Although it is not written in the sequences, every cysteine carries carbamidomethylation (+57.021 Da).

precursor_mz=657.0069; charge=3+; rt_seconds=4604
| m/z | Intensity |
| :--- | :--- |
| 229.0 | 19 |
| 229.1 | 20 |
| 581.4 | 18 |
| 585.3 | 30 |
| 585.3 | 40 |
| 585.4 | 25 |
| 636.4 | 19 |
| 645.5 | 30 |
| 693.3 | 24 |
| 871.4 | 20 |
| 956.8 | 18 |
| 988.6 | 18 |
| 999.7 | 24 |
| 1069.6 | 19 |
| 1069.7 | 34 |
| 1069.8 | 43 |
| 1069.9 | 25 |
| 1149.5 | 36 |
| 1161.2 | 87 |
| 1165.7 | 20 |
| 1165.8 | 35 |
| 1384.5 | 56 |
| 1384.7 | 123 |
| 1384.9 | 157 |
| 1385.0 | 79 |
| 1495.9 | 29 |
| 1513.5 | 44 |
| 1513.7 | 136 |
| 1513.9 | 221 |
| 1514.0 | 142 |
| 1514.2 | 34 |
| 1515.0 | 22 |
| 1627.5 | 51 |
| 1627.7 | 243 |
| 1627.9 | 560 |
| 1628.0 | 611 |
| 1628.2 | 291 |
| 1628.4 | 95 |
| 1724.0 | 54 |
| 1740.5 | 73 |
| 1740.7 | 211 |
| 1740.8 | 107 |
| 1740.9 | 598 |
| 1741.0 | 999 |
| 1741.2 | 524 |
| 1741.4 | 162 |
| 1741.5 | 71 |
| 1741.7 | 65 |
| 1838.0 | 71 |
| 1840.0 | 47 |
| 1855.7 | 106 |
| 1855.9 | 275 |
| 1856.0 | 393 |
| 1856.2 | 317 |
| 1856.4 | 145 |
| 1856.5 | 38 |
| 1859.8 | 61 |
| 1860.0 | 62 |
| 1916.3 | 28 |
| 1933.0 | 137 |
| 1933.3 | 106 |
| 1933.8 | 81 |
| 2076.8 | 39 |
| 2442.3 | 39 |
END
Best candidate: IDINENTGLITMHQELK
Certainty: fairly confident
Next best: none close
Theoretical neutral mass: 1967.9986 Da | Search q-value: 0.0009 | Protein: Transcription termination/antitermination protein NusA (nusA, A0AAE2EJ23) | Residues: 49-65 | Neutral mass: 1967.999 Da | Order taken from the database: N6-L9, I10-K17
Labelled peaks:
229.1  b2
585.3  b5
693.3  y12 2+
871.4  y15 2+
999.7  y8
1384.9  y12
1495.9  y13-H2O
1513.9  y13
1628.0  y14
1724.0  y15-NH3
1741.0  y15
1838.0  y16-H2O
1856.0  y16

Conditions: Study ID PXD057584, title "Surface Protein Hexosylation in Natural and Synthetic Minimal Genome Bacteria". The study's record names Mycoplasmoides genitalium G37 and Mycoplasma mycoides subsp. capri str. GM12. Experimental condition: strain: JCVI-Syn3A; material: membrane-enriched cell fraction; genotype: synthetic minimal genome; medium: SP4 medium with 3 mg/mL maltose; time: stationary phase; extract: trypsin/Lys-C digest, C18 cleanup. Enzyme: trypsin. The spectra were recorded on LTQ Orbitrap Velos Pro. Fragment m/z values are accurate only to about 0.5.